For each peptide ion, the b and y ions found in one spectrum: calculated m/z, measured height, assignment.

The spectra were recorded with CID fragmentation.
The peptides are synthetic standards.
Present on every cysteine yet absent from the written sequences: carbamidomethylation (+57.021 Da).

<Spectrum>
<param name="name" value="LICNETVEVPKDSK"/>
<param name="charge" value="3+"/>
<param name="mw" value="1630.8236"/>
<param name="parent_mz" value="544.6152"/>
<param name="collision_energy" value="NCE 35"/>
<peak_mz>175.090 227.175 234.145 239.137 287.663 337.198 349.172 387.206 451.253 501.249 501.777 566.298 574.320 623.320 630.292 642.337 673.388 699.850 703.335 731.339 759.877 802.430 830.408 901.499 959.450 1002.547 1058.519 1131.589 1245.632</peak_mz>
<rel_int>1 5 6 1 1 1 1 3 1 3 3 1 3 8 1 1 1 18 100 1 6 1 1 1 2 1 2 1 1</rel_int>
<annotation>"y3^2" "b2" "y2" "y4^2" "y5^2" "y6^2" "y3" "b3" "y8^2" "b4" "y9^2" "y10^2" "y5" "y11^2" "b5" "b11^2" "y6" "b12^2" "y12^2" "b6" "y13^2" "y7" "b7" "y8" "b8" "y9" "b9" "y10" "y11"</annotation>
</Spectrum>

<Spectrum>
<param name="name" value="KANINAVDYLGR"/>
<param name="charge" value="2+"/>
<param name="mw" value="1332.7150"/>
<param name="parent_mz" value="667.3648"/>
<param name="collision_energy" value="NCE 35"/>
<peak_mz>200.139 232.140 314.182 345.224 356.211 397.214 427.266 454.235 495.256 508.288 510.777 541.309 551.798 580.309 603.317 612.346 623.315 711.415 722.383 793.420 826.442 907.463 989.505 1020.547 1102.589 1134.590 1159.611 1205.627</peak_mz>
<rel_int>2 5 3 5 1 1 10 1 2 97 1 4 1 1 5 7 37 8 40 50 61 100 4 24 6 40 3 43</rel_int>
<annotation>"b2" "y2" "b3" "y3" "b7^2" "y7^2" "b4" "y8^2" "b9^2" "y4" "y9^2" "b5" "b10^2" "b11^2" "y11^2" "b6" "y5" "b7" "y6" "y7" "b8" "y8" "b9" "y9" "b10" "y10" "b11" "y11"</annotation>
</Spectrum>

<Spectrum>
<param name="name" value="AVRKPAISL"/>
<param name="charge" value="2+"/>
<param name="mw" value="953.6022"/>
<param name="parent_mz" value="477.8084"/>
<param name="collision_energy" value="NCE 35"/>
<peak_mz>171.113 219.134 276.684 312.203 327.214 332.218 368.745 392.756 403.255 412.261 442.290 455.309 500.308 552.362 623.399 628.403 736.483 784.504 823.515 883.572</peak_mz>
<rel_int>7 28 1 2 6 4 100 2 28 55 2 40 8 1 20 3 53 4 2 1</rel_int>
<annotation>"b2" "y2" "b5^2" "b6^2" "b3" "y3" "b7^2" "y7^2" "y4" "b8^2" "y8^2" "b4" "y5" "b5" "b6" "y6" "b7" "y7" "b8" "y8"</annotation>
</Spectrum>

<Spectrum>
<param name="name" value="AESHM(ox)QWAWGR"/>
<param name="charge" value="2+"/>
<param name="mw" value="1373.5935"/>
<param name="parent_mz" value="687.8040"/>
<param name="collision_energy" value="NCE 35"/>
<peak_mz>201.087 232.140 288.119 338.172 402.201 418.220 425.178 479.198 489.257 544.248 572.213 572.237 587.764 652.285 675.336 700.272 803.395 886.351 950.430 957.388 1087.489 1143.468 1174.521 1200.489</peak_mz>
<rel_int>1 9 1 1 1 22 8 1 26 30 11 11 100 14 19 5 23 21 28 14 2 11 3 3</rel_int>
<annotation>"b2" "y2" "b3" "y5^2" "y6^2" "y3" "b4" "b8^2" "y4" "y8^2" "b5" "b9^2" "y9^2" "y10^2" "y5" "b6" "y6" "b7" "y7" "b8" "y8" "b9" "y9" "b10"</annotation>
</Spectrum>

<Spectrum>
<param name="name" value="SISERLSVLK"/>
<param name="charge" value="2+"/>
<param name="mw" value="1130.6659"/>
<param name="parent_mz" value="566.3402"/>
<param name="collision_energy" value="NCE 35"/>
<peak_mz>201.123 260.197 280.194 287.153 288.155 343.695 358.245 359.265 387.211 417.198 422.766 436.745 446.297 466.282 493.287 522.824 559.381 573.299 686.383 715.482 773.415 844.525 872.484 931.557 985.568 1044.641</peak_mz>
<rel_int>5 17 1 1 4 1 4 5 2 2 7 3 11 22 4 9 8 6 9 13 15 15 83 45 100 1</rel_int>
<annotation>"b2" "y2" "y5^2" "b5^2" "b3" "b6^2" "y6^2" "y3" "b7^2" "b4" "y7^2" "b8^2" "y4" "y8^2" "b9^2" "y9^2" "y5" "b5" "b6" "y6" "b7" "y7" "b8" "y8" "b9" "y9"</annotation>
</Spectrum>

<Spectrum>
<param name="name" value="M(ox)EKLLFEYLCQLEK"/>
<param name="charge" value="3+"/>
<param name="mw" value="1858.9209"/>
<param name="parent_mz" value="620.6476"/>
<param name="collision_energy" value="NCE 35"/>
<peak_mz>195.123 203.094 259.153 276.155 277.085 316.178 339.168 389.239 389.712 395.710 405.180 454.233 477.242 517.298 518.264 535.765 541.763 592.307 615.297 631.348 671.839 672.322 677.329 728.381 736.352 778.417 790.413 792.894 856.950 907.459 953.476 1070.523 1082.519 1183.607 1229.587 1343.637 1471.696 1584.780</peak_mz>
<rel_int>1 1 2 12 8 1 8 11 11 13 2 23 35 14 7 44 5 75 1 11 1 13 100 5 16 17 42 32 1 30 27 20 4 4 1 1 1 1</rel_int>
<annotation>"y3^2" "b3^2" "y4^2" "y2" "b2" "b5^2" "y5^2" "y3" "b6^2" "y6^2" "b3" "b7^2" "y7^2" "y4" "b4" "b8^2" "y8^2" "b9^2" "y9^2" "b5" "y10^2" "b10^2" "y5" "y11^2" "b11^2" "b6" "y6" "b12^2" "y13^2" "b7" "y7" "b8" "y8" "b9" "y9" "b10" "b11" "b12"</annotation>
</Spectrum>